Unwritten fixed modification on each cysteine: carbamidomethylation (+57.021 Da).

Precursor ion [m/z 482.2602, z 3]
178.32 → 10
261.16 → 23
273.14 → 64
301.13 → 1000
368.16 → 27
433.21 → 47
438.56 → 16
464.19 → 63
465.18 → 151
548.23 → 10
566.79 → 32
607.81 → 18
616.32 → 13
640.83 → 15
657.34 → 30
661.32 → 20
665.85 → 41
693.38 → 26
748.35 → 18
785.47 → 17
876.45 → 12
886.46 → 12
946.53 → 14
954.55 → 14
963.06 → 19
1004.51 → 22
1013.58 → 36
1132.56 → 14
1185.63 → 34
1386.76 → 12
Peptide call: KDDGDISKQQVVL
How sure: 99%
Modifications: none | Calculated mass: 1443.7569 Da | Mass error: +1.3 ppm | Intensity explained: 21% | Backbone bonds with an ion: 10 of 12 | From protein: Glycoprotein integral membrane protein 1 (GINM1, Q9NU53) | Location: 51-63 | Taxon: Homo sapiens
Assignments:
261.16: c2
433.21: c4
548.23: c5
566.79: c10^2
607.81: b11^2
616.32: c11^2
657.34: b12^2
661.32: c6
665.85: c12^2
748.35: c7
785.47: z7
876.45: c8
1004.51: c9
1013.58: z9
1132.56: c10
1185.63: z11

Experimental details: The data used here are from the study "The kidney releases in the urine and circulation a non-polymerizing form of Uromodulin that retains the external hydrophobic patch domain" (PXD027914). Sampled organism(s): Homo sapiens. Recorded for this sample: method: Orbitrap Fusion Lumos, chymotrypsin digest, EThcD. Digestion: chymotrypsin. The spectra were recorded with EThcD fragmentation.